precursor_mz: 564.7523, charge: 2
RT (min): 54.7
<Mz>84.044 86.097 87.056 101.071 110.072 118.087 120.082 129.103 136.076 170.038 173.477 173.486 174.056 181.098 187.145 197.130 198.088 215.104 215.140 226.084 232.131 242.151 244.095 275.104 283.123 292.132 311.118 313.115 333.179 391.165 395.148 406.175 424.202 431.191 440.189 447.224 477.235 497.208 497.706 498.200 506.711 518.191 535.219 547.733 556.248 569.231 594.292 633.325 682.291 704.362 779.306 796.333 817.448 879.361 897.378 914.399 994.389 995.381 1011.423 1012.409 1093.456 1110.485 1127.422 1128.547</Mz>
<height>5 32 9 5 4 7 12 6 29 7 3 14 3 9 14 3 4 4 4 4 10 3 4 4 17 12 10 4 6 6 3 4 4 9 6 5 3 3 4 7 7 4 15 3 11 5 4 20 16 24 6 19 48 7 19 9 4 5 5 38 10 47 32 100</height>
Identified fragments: y1 (118.087), y2 (232.131), y3 (333.179), y4 (447.224), y5 (594.292), b2 (292.132), b3 (406.175), b4 (535.219), b5 (682.291), b6 (796.333), b7 (897.378), b8 (1011.423), y2-NH3 (215.104), b2-NH3 (275.104), b4-NH3 (518.191), b6-NH3 (779.306), b8-NH3 (994.389), precursor-NH3++ (556.248), int NEF (391.165), E-H2O immonium (84.044), N immonium (87.056), Q immonium (101.071), F immonium (120.082), Y immonium (136.076)
Interpretation: YQNEFNTNV, probability 0.99
Monoisotopic mass: 1127.4884 Da; Cleavages seen: 7 of 8; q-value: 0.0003; Protein match: Plexin-D1 (PLXND1, Q9Y4D7); Residues: 1864-1872; Neutral mass: 1127.490 Da; Residues the ladder does not order: Y1-Q2

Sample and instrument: Organism of origin: Homo sapiens. Experimental condition: run type: fraction series; strain: SK-N-MC expressing HLA-A*02:01; material: cells; health: Ewing sarcoma; treatment: untreated; extract: HLA class I peptides (bb7.2 immunoprecipitation); fraction: 5. Prep note: protease digestion skipped. Mass spectrometer: Orbitrap Fusion.